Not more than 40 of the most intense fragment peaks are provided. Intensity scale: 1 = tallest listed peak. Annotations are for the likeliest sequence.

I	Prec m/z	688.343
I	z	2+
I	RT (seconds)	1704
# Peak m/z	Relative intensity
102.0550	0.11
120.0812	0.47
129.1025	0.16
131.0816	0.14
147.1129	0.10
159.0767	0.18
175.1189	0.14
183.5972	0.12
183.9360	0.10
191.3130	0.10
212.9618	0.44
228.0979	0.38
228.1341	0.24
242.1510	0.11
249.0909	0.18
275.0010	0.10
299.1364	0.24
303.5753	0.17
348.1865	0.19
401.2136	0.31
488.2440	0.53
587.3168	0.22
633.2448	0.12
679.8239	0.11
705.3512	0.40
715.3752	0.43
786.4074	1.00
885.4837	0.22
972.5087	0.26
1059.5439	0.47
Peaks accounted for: 102.0550 [E immonium] | 131.0816 [a2] | 159.0767 [b2] | 175.1189 [y1] | 228.0979 [b3-18] | 228.1341 [QV internal] | 299.1364 [b4-18] | 401.2136 [y3] | 488.2440 [y4] | 587.3168 [y5] | 679.8239 [prec-17^2+] | 715.3752 [y6] | 786.4074 [y7] | 885.4837 [y8] | 972.5087 [y9] | 1059.5439 [y10]
Match: ASSASSVAQVSPER (0.99)
Modifications: none; Formula: C55H94N18O23; Bond coverage: 10 of 13; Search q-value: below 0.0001; Source protein: Phosphatidylinositol 4-kinase alpha (PI4KA, O02811); Position in protein: 255-268; Observed mass: 1374.671 Da; Stretches of unproven order: A1-S2, S3-A4, P12-E13

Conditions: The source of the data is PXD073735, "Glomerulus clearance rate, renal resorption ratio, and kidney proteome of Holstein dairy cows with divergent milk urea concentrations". The sample originates from Bos taurus. Sample details: strain: German Holstein; material: kidney cortex and medulla; medium: total mixed ration, 15% crude protein. Proteolytic enzyme: trypsin. Data were collected on Q Exactive HF.